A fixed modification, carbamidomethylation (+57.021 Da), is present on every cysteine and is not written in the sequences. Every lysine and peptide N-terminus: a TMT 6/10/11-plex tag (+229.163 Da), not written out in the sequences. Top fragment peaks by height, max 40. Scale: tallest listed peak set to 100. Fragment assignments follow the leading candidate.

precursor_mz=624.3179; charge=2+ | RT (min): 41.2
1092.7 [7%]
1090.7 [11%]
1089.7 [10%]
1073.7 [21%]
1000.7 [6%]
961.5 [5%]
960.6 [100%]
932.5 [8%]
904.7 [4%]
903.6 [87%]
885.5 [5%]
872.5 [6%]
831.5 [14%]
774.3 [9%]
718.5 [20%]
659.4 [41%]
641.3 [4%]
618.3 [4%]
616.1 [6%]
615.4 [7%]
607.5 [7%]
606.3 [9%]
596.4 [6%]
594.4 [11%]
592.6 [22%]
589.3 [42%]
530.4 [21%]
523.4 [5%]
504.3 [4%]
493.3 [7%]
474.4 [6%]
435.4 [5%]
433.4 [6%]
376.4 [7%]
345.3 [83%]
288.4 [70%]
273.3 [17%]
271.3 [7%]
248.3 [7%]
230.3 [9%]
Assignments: y2-17 271.3, y2 288.4, b1 345.3, b2 474.4, y4 530.4, b3 589.3, parent-18(2+) 615.4, y5 659.4, b4 718.5, b5 831.5, y7-18 885.5, y7 903.6, y7 M+1 904.7, a6 932.5, b6 960.6, b6 M+1 961.5, b7 1073.7
Peptide matches:
#1 N(deam)EDELELR	high
Mods: deamidation on N1
Formula: C49[13C]4H87N12[15N]O21
Precursor error: -2.5 ppm
Backbone bonds with an ion: 7 of 7
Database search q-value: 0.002
Residues whose order the peaks leave open: none

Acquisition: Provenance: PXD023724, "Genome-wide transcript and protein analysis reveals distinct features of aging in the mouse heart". The sample under study is from Mus musculus. The sample: strain: Diversity Outbred; material: heart; mixed in run: 10 mice of ages 6, 12 and 18 months, both sexes. Digestion protease: trypsin. Peptides were fragmented with CID and the spectra were recorded on Orbitrap Fusion. Low-resolution MS/MS; allow 0.5 m/z on fragment masses.